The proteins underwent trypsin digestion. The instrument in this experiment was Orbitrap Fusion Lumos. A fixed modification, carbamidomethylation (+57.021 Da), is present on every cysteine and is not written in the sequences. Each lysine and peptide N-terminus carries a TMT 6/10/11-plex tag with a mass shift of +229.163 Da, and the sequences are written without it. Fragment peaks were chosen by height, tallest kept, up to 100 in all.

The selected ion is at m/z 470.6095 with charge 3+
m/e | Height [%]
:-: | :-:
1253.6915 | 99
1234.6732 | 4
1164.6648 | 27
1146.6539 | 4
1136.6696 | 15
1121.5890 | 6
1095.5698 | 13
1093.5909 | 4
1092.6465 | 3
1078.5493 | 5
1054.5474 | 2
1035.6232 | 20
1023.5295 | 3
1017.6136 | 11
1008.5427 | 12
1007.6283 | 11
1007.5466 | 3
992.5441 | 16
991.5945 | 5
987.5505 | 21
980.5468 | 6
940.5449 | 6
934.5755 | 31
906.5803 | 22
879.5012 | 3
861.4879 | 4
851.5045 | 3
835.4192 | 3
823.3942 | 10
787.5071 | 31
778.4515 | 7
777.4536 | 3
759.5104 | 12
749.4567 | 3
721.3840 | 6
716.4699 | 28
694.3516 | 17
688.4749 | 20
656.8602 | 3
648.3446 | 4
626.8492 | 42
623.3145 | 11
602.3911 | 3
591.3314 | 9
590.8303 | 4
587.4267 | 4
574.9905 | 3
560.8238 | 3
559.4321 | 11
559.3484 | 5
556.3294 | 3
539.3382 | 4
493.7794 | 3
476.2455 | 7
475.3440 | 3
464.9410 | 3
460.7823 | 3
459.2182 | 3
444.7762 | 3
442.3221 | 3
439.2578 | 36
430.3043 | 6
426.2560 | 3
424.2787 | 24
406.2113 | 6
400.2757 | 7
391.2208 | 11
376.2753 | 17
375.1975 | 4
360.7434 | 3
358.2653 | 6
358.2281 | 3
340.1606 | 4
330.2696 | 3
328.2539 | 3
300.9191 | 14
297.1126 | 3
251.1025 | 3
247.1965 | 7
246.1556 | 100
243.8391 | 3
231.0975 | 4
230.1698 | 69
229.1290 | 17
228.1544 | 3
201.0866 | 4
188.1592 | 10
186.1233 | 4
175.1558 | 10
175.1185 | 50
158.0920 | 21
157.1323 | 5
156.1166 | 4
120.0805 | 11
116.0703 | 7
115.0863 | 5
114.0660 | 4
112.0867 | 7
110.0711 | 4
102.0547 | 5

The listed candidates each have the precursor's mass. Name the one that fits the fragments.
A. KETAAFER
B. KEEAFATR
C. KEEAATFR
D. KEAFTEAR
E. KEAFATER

Answer: D
Matched b and y ion counts: 6 for A, 5 for B, 5 for C, 13 for D and 9 for E.

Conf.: secure
Interpreted peaks:
102.0547  immonium E
112.0867  immonium R-NH3
120.0805  immonium F
158.0920  y1-NH3
175.1185  y1
229.1290  y2-NH3
230.1698  cleaved tag
246.1556  y2
375.1975  y3
459.2182  y4-NH3
476.2455  y4
559.4321  a1
587.4267  b1
623.3145  y5
688.4749  a2
694.3516  y6
716.4699  b2
759.5104  a3
787.5071  b3
823.3942  y7
906.5803  a4
934.5755  b4
1007.6283  a5
1017.6136  b5-H2O
1035.6232  b5
1136.6696  a6
1146.6539  b6-H2O
1164.6648  b6